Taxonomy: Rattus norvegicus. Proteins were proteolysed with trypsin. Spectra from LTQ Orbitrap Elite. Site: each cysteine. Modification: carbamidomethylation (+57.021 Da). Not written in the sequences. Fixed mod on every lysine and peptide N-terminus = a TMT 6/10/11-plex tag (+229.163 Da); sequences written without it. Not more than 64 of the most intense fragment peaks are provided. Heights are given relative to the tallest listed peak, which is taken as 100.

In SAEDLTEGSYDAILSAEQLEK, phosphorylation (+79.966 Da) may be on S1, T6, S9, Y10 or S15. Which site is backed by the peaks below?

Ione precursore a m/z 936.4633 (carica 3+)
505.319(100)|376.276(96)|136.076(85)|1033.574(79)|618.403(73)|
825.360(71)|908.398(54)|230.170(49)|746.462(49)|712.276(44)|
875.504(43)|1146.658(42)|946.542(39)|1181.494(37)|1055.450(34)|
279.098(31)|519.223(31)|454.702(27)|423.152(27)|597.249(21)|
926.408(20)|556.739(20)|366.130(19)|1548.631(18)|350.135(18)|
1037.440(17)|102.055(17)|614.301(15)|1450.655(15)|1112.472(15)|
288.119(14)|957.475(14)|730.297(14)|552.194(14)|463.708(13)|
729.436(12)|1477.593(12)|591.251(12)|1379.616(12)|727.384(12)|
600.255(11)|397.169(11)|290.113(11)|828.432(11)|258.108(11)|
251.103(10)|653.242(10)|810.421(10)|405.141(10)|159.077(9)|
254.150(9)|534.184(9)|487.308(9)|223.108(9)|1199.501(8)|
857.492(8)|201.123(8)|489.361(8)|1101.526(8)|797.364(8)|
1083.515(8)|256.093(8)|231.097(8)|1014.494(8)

The position is S1, as in S[+79.9663]AEDLTEGSYDAILSAEQLEK. Agreement with b3 at 597.249, b4 at 712.276 and b5 at 825.360 is found for S1 but not for T6. The ions b4 at 712.276, b5 at 825.360 and b7 at 1055.450 fit S1 and not S9. The ion evidence from b4 at 712.276, b5 at 825.360 and b7 at 1055.450 matches a modified S1 and not a modification on Y10.

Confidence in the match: 99%
Peak annotations: {"505.32": "y2", "376.28": "y1", "136.08": "immonium Y", "1033.57": "y7", "618.40": "y3", "825.36": "b5", "908.40": "b6-H2O", "230.17": "tag ion", "746.46": "y4", "712.28": "b4", "875.50": "y5", "1146.66": "y8", "946.54": "y6", "1181.49": "b9-H2O", "1055.45": "b7", "279.10": "internal YD", "423.15": "internal GSYD", "597.25": "b3", "926.41": "b6", "366.13": "internal SYD", "1548.63": "b12", "350.14": "internal YDA", "1037.44": "b7-H2O", "102.06": "immonium E", "614.30": "b4-H3PO4", "1450.66": "b12-H3PO4", "1112.47": "b8", "288.12": "internal TEG", "957.48": "b7-H3PO4", "729.44": "y4-NH3", "1477.59": "b11", "1379.62": "b11-H3PO4", "727.38": "b5-H3PO4", "397.17": "b1", "828.43": "b6-H3PO4", "258.11": "internal EQ", "251.10": "internal SY", "159.08": "internal SA", "487.31": "y2-H2O", "223.11": "internal SY-CO", "1199.50": "b9", "857.49": "y5-H2O", "201.12": "internal LS", "1101.53": "b9-H3PO4", "797.36": "a5", "231.10": "internal TE", "1014.49": "b8-H3PO4"}